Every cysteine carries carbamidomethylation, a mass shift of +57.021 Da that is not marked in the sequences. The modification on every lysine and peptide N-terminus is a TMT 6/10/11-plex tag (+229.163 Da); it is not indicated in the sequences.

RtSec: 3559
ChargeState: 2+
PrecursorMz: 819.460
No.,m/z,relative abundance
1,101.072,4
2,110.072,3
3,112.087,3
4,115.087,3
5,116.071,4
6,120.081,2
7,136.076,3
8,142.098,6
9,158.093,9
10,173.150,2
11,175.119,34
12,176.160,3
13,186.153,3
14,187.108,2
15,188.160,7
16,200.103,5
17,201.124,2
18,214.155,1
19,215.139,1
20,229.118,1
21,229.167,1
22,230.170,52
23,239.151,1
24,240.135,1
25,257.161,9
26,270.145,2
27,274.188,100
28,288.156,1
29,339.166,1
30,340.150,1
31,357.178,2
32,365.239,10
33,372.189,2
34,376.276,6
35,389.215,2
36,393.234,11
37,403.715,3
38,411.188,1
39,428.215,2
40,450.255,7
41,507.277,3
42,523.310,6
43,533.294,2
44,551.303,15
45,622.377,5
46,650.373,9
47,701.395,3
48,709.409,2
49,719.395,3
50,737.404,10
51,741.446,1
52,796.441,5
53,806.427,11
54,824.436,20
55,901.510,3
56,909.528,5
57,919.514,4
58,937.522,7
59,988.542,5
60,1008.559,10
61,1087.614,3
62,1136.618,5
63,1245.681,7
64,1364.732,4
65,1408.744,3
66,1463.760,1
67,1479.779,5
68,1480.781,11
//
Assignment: YGTVSSIAQLDVR
Confidence: near certain
Mods: only the fixed ones
Elemental formula: C69[13C]4H121N18[15N]O23
Theoretical neutral mass: 1636.8987 Da
Bond coverage: 12 of 12
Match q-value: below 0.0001
Measured neutral mass: 1636.905 Da
Residues the ladder does not order: none
Fragment ions:
101.072  imm Q
112.087  imm R-NH3
136.076  imm Y
158.093  y1-NH3
175.119  y1
187.108  internal VS
200.103  internal AQ
201.124  internal TV
229.118  internal LD
230.170  tag ion
257.161  y2-NH3
270.145  internal TVS-H2O
274.188  y2
288.156  internal TVS
357.178  internal QLD
365.239  a1
372.189  y3-NH3
389.215  y3
393.234  b1
428.215  internal AQLD
450.255  b2
523.310  a3
533.294  b3-H2O
551.303  b3
622.377  a4
650.373  b4
701.395  y6
709.409  a5
719.395  b5-H2O
737.404  b5
796.441  a6
806.427  b6-H2O
824.436  b6
901.510  y8
909.528  a7
919.514  b7-H2O
937.522  b7
988.542  y9
1008.559  b8
1087.614  y10
1136.618  b9
1245.681  y12
1364.732  b11

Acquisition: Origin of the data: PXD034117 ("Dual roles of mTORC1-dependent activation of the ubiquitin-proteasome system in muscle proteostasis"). Taxon: Mus musculus. Proteins were proteolysed with trypsin. Spectra from Q Exactive HF.